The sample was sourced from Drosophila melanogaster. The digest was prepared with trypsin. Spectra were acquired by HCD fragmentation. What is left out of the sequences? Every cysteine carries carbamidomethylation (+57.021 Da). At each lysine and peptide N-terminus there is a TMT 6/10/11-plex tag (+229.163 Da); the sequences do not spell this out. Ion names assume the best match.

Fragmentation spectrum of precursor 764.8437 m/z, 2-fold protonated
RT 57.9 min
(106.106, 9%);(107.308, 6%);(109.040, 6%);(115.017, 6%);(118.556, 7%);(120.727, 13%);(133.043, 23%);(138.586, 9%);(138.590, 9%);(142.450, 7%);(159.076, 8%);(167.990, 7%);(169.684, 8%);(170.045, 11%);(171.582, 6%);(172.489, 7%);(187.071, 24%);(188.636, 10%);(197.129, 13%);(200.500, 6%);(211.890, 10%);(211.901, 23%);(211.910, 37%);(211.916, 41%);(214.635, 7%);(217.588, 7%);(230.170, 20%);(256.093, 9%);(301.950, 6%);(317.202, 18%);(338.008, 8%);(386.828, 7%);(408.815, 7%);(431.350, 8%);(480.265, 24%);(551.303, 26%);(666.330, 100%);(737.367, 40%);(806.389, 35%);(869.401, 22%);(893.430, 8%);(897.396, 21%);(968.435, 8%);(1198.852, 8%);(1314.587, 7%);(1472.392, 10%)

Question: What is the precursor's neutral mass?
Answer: M = (m/z − 1.00728) × 2 = 1527.673 Da.

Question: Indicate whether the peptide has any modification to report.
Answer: No, none.

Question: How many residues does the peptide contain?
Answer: The peptide has 13 residues.

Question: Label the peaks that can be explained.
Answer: 317.202 is b1 +S, 480.265 is b2 +Y, 551.303 is b3 +A, 666.330 is b4 +D, 737.367 is b5 +A, 897.396 is b6 +C, 968.435 is b7 +A, 869.401 is a6, 133.043 is imm(C(cam)), 230.170 is cleaved tag

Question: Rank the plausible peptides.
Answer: SYADACAAGELDG
Confidence: almost certain, 99%
Lower-ranked matches: none found

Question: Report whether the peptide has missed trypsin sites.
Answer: No.